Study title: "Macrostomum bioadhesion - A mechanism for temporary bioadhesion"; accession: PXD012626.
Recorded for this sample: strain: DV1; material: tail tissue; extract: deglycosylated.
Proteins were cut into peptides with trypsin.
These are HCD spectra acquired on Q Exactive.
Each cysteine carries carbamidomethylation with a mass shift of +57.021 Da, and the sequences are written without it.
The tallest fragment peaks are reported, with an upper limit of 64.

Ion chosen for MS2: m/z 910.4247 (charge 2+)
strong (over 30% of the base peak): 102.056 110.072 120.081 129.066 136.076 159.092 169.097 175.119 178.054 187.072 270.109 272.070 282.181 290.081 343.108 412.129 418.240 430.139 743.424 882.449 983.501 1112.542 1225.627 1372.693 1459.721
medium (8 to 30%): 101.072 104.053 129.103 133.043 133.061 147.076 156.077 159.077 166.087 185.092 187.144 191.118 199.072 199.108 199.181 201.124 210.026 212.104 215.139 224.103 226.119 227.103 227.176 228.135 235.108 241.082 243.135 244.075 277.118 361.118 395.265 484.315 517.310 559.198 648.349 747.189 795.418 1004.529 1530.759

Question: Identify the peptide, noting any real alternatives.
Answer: ECASFLETSFMVGSVR, probability 0.99

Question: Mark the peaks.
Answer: 102.056 = a1, 104.053 = imm. M, 120.081 = imm. F, 133.043 = imm. C(cam), 159.077 = int AS, 175.119 = y1, 215.139 = int LE-CO, 235.108 = int SF, 243.135 = int LE, 272.070 = b2-H2O, 290.081 = b2, 343.108 = b3-H2O, 361.118 = b3, 418.240 = y4, 430.139 = b4-H2O, 517.310 = y5, 648.349 = y6, 795.418 = y7, 882.449 = y8, 983.501 = y9, 1112.542 = y10, 1225.627 = y11, 1372.693 = y12, 1459.721 = y13, 1530.759 = y14

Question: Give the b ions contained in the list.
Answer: b2 and b3.

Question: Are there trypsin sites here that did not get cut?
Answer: Missed sites: 0.

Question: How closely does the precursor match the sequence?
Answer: +3.7 ppm, based on a calculated m/z of 910.4213.

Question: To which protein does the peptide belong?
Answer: Uncharacterized protein (BOX15_Mlig000986g19, A0A267FTQ5), residues 1089 to 1104; the same sequence is also encoded elsewhere (other genes: 21).